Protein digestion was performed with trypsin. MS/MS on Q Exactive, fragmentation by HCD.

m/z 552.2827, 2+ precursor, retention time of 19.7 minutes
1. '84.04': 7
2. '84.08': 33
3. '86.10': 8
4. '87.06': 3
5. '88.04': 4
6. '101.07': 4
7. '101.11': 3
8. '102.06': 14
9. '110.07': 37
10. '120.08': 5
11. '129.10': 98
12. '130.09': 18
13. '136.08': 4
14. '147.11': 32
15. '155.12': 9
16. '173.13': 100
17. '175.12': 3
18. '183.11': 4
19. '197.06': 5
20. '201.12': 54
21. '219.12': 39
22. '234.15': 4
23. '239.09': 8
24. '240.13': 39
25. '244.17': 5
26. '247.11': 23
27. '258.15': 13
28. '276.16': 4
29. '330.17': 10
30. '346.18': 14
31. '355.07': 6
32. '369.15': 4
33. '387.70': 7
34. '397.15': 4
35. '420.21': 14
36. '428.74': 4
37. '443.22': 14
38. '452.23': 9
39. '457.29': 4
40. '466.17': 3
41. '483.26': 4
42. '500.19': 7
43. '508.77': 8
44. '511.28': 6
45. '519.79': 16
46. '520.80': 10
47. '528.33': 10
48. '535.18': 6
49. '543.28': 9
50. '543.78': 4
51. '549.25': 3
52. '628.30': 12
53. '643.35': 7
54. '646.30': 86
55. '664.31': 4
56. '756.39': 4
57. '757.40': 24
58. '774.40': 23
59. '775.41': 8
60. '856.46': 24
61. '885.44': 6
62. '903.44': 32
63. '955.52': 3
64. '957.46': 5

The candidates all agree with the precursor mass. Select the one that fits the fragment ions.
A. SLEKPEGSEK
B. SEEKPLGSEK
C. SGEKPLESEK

Choose A, SLEKPEGSEK. Ion types: b and y; matched: 13 for A, 5 for B and 4 for C.

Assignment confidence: near certain
What each peak is: 84.04 Imm-E-H2O | 84.08 Imm-K-NH3 | 86.10 Imm-L/I | 101.11 Imm-K | 102.06 Imm-E | 129.10 y1-H2O | 130.09 y1-NH3 | 147.11 y1 | 173.13 a2 | 183.11 b2-H2O | 201.12 b2 | 258.15 y2-H2O | 276.16 y2 | 330.17 b3 | 387.70 y7^2 | 420.21 y4 | 443.22 y8-H2O^2 | 452.23 y8^2 | 508.77 y9^2 | 549.25 y5 | 628.30 y6-H2O | 646.30 y6 | 756.39 y7-H2O | 774.40 y7 | 885.44 y8-H2O | 903.44 y8 | 957.46 b9